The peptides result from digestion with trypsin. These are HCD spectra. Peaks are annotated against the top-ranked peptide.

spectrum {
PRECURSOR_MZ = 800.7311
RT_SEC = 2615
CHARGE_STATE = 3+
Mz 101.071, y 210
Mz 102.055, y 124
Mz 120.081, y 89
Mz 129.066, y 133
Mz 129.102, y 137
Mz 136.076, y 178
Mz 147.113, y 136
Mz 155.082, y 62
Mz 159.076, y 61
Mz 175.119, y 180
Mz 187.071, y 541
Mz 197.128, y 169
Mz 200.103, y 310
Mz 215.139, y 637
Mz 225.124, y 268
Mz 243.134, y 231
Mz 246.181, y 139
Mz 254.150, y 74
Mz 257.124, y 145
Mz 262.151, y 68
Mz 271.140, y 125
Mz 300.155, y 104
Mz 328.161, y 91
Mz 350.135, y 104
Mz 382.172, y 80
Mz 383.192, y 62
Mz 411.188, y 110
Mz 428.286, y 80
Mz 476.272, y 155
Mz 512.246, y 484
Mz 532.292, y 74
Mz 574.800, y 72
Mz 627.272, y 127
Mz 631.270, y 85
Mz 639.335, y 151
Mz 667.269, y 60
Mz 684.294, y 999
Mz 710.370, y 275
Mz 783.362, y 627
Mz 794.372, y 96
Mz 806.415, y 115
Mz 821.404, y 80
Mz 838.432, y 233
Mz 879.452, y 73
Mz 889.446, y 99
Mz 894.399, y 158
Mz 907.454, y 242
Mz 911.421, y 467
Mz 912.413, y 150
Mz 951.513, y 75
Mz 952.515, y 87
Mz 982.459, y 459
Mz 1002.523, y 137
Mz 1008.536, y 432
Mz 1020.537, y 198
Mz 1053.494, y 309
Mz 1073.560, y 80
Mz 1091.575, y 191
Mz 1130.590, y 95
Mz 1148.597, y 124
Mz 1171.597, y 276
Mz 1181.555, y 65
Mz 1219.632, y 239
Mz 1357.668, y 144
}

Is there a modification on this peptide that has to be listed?
Negative.

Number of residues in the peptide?
Residues: 23.

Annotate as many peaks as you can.
175.119 [y1+ +R] | 262.151 [y2+ +S] | 512.246 [y4+ +SY] | 627.272 [y5+ +D] | 684.294 [y6+ +G] | 783.362 [y7+ +V] | 911.421 [y8+ +Q] | 982.459 [y9+ +A] | 1053.494 [y10+ +A] | 1181.555 [y11+ +Q] | 243.134 [b2+ +EL] | 794.372 [b7+] | 907.454 [b8+ +L] | 1020.537 [b9+ +L] | 1091.575 [b10+ +A] | 1148.597 [b11+ +G] | 574.800 [b11++] | 1219.632 [b12+ +A] | 667.269 [y6-NH3+] | 894.399 [y8-NH3+] | 225.124 [b2-H2O+] | 889.446 [b8-H2O+] | 1002.523 [b9-H2O+] | 1073.560 [b10-H2O+] | 1130.590 [b11-H2O+] | 102.055 [a1+] | 215.139 [a2+] | 879.452 [a8+] | 129.066 [internal-AG] | 200.103 [internal-AQ] | 257.124 [internal-GAQ] | 271.140 [internal-AQA] | 328.161 [internal-AGAQ] | 101.071 [Imm-Q] | 136.076 [Imm-Y]

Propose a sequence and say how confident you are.
ELLEDHGLLAGAQAAQVGDSYSR, 0.99

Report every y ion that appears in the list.
y1, y2, y4, y5, y6, y7, y8, y9, y10 and y11.